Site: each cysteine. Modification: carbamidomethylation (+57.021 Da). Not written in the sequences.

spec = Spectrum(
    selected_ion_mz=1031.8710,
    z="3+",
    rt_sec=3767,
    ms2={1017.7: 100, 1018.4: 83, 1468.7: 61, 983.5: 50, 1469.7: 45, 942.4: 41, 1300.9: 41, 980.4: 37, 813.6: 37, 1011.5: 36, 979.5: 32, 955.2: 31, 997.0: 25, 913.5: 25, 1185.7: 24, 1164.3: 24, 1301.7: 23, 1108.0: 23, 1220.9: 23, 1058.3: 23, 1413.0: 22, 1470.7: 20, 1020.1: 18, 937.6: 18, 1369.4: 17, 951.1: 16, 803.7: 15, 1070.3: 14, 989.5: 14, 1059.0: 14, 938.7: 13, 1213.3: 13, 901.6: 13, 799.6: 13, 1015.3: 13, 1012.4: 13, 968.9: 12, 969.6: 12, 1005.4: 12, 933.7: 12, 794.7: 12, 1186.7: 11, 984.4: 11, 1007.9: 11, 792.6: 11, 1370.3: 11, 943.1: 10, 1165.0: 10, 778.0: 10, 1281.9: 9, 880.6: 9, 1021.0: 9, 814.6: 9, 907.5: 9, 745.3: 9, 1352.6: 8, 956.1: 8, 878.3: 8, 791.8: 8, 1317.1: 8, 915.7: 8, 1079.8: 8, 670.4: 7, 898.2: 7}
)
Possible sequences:
1) [Carbamyl]-LLSHCLLVTLASHHPADFTPAVHASLDK | 65%
Matched peaks: y6+ at 670.4, b13++ at 745.3, y15++ at 803.7, b14++ at 813.6, b24+++ at 878.3, b7+ at 880.6, y25+++ at 913.5, y17++ at 915.7, y9+ at 937.6, y9+ isotope at 938.7, y26+++ at 942.4, y18++ at 951.1, b17++ at 955.2, b8+ at 979.5, b27+++ at 983.5, y19++ at 1007.9, y20++ at 1058.3, b19-H2O++ at 1070.3, y21++ at 1108.0, y22++ at 1164.3, y11+ at 1185.7, y11+ isotope at 1186.7, y23++ at 1220.9, y24++ or y12+ at 1300.9, b24++ at 1317.1, y25++ at 1369.4, y26++ at 1413.0, y14+ at 1468.7, y14+ isotope at 1469.7

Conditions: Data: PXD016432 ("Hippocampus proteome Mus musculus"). The sample was taken from Mus musculus. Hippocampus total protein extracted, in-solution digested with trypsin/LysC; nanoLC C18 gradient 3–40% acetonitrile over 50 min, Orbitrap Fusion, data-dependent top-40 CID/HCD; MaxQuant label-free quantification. Digestion protease: trypsin. Instrument and fragmentation method: Orbitrap Fusion ETD, CID. MS2 resolution: low (0.5 m/z tolerance).